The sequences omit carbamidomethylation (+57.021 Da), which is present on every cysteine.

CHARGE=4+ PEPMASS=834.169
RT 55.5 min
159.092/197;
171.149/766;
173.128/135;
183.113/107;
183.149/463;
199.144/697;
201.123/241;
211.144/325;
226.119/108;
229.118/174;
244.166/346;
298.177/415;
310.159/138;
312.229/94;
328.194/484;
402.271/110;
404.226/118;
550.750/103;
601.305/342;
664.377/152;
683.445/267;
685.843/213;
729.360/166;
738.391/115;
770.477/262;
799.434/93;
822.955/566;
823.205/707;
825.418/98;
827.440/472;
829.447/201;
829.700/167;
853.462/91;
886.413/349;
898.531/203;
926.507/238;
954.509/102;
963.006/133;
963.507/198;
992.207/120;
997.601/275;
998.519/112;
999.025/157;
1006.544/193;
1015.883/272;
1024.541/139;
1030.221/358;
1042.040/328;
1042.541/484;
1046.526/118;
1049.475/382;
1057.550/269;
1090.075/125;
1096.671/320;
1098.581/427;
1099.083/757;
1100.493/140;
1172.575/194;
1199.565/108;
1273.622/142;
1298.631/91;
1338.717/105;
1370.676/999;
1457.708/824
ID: VEEPQPEKLTVATAYLDLSSIYGNNPSQNR, 0.60; alternatively anything else, 0.40
Precursor neutral mass: 3332.647 Da
Identified fragments:
ion	m/z
y9	1049.48
y8	886.41
y5	601.31
a2	201.12
b2	229.12
b14-H2O++	738.39

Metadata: organism=Drosophila melanogaster. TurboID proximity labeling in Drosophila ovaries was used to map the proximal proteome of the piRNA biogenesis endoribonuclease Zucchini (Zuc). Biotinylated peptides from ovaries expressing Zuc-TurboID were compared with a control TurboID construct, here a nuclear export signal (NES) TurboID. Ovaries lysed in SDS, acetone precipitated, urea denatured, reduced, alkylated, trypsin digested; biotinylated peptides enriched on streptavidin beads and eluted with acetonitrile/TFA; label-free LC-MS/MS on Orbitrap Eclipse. The enzyme used for digestion was trypsin. MS instrument: Orbitrap Eclipse | fragmentation: HCD.